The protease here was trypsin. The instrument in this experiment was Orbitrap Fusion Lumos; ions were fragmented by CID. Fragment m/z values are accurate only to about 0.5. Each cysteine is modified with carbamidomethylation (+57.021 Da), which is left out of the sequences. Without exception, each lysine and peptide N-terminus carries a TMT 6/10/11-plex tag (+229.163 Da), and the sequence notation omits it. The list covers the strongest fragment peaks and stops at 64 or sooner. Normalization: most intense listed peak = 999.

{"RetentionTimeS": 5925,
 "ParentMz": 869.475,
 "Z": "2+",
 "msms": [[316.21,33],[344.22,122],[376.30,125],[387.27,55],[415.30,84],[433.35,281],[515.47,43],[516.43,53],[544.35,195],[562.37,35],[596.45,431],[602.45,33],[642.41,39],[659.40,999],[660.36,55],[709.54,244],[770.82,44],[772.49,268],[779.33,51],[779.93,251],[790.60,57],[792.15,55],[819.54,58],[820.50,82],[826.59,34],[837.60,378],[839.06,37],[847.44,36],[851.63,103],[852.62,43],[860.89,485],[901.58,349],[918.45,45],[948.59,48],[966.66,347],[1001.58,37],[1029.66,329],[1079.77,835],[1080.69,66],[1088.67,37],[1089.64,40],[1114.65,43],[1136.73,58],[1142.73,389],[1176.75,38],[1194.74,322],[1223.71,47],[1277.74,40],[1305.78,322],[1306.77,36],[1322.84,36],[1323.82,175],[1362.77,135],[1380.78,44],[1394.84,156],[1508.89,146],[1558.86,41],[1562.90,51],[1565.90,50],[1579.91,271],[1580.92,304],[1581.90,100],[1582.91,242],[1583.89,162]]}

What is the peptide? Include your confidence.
{"NAEDIEQLYGK": "secure, 99%"}

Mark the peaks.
[(316.21, "a1"), (344.22, "b1"), (376.30, "y1"), (387.27, "a2"), (415.30, "b2"), (433.35, "y2"), (516.43, "a3"), (544.35, "b3"), (596.45, "y3"), (642.41, "b4-NH3"), (659.40, "b4"), (660.36, "b4 iso1"), (709.54, "y4"), (772.49, "b5"), (819.54, "y5-H2O"), (820.50, "y5-NH3"), (837.60, "y5"), (860.89, "precursor-H2O++"), (901.58, "b6"), (948.59, "y6-H2O"), (966.66, "y6"), (1001.58, "a7"), (1029.66, "b7"), (1079.77, "y7"), (1080.69, "y7 iso1"), (1114.65, "a8"), (1142.73, "b8"), (1176.75, "y8-H2O"), (1194.74, "y8"), (1277.74, "a9"), (1305.78, "b9"), (1323.82, "y9"), (1362.77, "b10"), (1394.84, "y10")]

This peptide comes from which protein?
tRNA-splicing endonuclease subunit Sen2 (TSEN2, Q8NCE0), residues 53 to 63.

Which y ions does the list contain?
y1, y2, y3, y4, y5, y6, y7, y8, y9 and y10.

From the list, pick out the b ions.
b1, b2, b3, b4, b5, b6, b7, b8, b9 and b10.

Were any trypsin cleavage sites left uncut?
Zero.